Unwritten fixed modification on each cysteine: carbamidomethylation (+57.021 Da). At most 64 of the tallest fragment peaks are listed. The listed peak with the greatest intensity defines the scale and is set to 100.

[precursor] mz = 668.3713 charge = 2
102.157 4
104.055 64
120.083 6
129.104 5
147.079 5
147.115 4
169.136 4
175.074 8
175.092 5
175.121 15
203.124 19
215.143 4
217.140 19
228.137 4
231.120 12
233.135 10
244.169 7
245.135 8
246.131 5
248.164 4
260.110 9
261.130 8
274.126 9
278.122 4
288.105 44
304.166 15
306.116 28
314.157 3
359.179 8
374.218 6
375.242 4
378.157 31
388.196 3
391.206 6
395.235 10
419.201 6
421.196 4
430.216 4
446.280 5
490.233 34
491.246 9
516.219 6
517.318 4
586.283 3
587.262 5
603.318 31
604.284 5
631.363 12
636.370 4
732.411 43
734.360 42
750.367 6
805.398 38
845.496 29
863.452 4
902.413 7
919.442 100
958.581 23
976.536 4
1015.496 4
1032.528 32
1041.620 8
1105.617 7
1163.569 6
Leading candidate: MVM[Oxidation]LLTNAASIR (confidence 99%)
Mods: oxidation on M3
Chemical formula: C56H102N16O17S2
Theoretical neutral mass: 1334.7050 Da
Mass error: +17.2 ppm
Explained intensity: 34%
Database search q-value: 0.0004
Taxon: Brochothrix thermosphacta
Measured neutral mass: 1334.728 Da
Fragment assignments: 175.12 = y1; 375.24 = y3; 446.28 = y4; 517.32 = y5; 631.36 = y6; 732.41 = y7; 845.50 = y8; 958.58 = y9; 1105.62 = y10; 231.12 = b2; 378.16 = b3; 491.25 = b4; 1041.62 = y10-CH4SO; 314.16 = b3-CH4SO; 203.12 = a2; 636.37 = precursor-CH4SO++; 374.22 = int(M[Oxidation]LL); 104.06 = Imm-M
Probable co-eluting peptide: SSMINAMLGEER, charge 2, m/z 669.32; its peaks: 175.07 = b2; 304.17 = y2; 306.12 = b3; 419.20 = b4; 490.23 = y4; 603.32 = y5; 604.28 = b6; 734.36 = y6; 805.40 = y7; 919.44 = y8; 1032.53 = y9; 1163.57 = y10

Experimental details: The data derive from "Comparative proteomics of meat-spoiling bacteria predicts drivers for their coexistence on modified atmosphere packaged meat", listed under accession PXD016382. Experimental condition: material: bacterial cells; medium: meat simulation medium; time: exponential growth phase. Cleavage enzyme: trypsin. Acquisition details: instrument Q Exactive HF-X, fragmentation HCD.